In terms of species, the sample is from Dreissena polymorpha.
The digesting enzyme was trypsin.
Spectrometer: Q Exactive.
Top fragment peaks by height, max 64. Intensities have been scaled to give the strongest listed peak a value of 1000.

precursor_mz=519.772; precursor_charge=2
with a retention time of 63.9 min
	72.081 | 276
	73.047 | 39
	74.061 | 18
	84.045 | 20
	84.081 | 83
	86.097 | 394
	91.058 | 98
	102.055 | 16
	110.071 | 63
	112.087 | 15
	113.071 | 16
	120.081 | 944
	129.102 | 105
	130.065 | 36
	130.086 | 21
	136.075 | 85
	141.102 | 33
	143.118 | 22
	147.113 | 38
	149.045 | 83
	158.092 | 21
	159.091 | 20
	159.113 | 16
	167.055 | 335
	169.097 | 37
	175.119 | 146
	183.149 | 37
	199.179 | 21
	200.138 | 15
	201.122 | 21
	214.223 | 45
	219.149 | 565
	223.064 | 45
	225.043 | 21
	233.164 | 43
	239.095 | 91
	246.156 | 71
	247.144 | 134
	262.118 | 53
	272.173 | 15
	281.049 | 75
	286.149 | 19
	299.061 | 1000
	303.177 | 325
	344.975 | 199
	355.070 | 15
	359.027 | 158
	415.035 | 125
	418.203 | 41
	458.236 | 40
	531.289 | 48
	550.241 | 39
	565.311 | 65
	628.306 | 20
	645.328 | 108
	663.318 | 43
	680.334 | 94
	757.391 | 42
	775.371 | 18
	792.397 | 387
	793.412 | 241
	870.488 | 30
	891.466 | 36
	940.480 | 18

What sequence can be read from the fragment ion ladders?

The neutral mass calculated from the precursor m/z 519.772 and charge 2+ is 1037.529 Da.

y ions: C-terminus first, starting mass water plus a proton (19.018):
y1 175.119: +156.101 = R
y2 303.177: +128.058 = Q
y3 418.203: +115.026 = D
y4 531.289: +113.086 = L/I
y5 645.328: +114.039 = N
y6 792.397: +147.069 = F
y7 891.466: +99.069 = V
Subtracting the last y ion from MH+: 147.07 = F

Assigned peptide FVFNLDQR, theoretical mass 1037.529 Da. These steps cannot tell L from I.

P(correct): 99%
Identified fragments: 72.08 -> immonium V, 84.05 -> immonium Q-NH3, 86.10 -> immonium L/I, 112.09 -> immonium R-NH3, 120.08 -> immonium F, 158.09 -> y1-NH3, 175.12 -> y1, 219.15 -> a2, 247.14 -> b2, 262.12 -> internal FN, 286.15 -> y2-NH3, 303.18 -> y2, 418.20 -> y3, 531.29 -> y4, 628.31 -> y5-NH3, 645.33 -> y5, 775.37 -> y6-NH3, 792.40 -> y6, 891.47 -> y7